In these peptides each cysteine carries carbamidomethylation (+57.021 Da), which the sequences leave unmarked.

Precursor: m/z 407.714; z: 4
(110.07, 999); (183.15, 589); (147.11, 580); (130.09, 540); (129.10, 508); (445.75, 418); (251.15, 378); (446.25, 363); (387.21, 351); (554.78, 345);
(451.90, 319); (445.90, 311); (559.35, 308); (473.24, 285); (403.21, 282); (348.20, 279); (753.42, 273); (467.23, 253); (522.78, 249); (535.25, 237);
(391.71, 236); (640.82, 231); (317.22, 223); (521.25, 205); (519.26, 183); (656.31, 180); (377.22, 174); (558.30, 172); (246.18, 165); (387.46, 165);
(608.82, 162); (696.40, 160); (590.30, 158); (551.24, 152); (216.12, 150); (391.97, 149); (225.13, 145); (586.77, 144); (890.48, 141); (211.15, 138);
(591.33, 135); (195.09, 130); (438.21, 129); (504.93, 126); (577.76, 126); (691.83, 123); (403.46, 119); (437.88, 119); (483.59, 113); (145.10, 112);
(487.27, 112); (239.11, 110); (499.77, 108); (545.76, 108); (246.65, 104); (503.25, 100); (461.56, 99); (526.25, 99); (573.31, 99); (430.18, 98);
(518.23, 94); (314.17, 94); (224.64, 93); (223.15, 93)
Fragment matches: 110.07 -> imm(H), 129.10 -> y1-H2O, 130.09 -> y1-NH3, 147.11 -> y1, 183.15 -> a2, 195.09 -> internal HG, 211.15 -> b2, 216.12 -> b4-H2O++, 223.15 -> internal LH-CO, 225.13 -> b4++, 239.11 -> internal HT, 246.18 -> y2, 251.15 -> internal LH, 314.17 -> internal LEA, 317.22 -> y3, 348.20 -> b3, 377.22 -> y7++, 391.71 -> precursor-CH4SO++++, 391.97 -> precursor-CH4SO++++ iso1, 403.21 -> precursor-H2O++++, 403.46 -> precursor-NH3++++, 437.88 -> b12+++, 438.21 -> b8++, 445.75 -> y8++, 461.56 -> b13+++, 473.24 -> y13+++, 519.26 -> y9++, 522.78 -> y10-CH4SO++, 526.25 -> b10-H2O++, 535.25 -> b10++, 554.78 -> y10++, 558.30 -> y11-CH4SO++, 559.35 -> y5, 573.31 -> b6-H2O, 590.30 -> y11++, 591.33 -> b6, 608.82 -> y12-CH4SO++, 640.82 -> y12++, 656.31 -> b12++, 691.83 -> b13++, 696.40 -> y6, 753.42 -> y7, 890.48 -> y8
Likeliest peptide: PLHTAAM(+15.99)HGHLEAVK
Confidence: confident, 99%
Chemical formula: C71H114N22O20S | Theoretical neutral mass: 1626.8300 Da | Observed mass: 1626.827 Da

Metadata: Organism: Homo sapiens. Peptide fragmentation: HCD.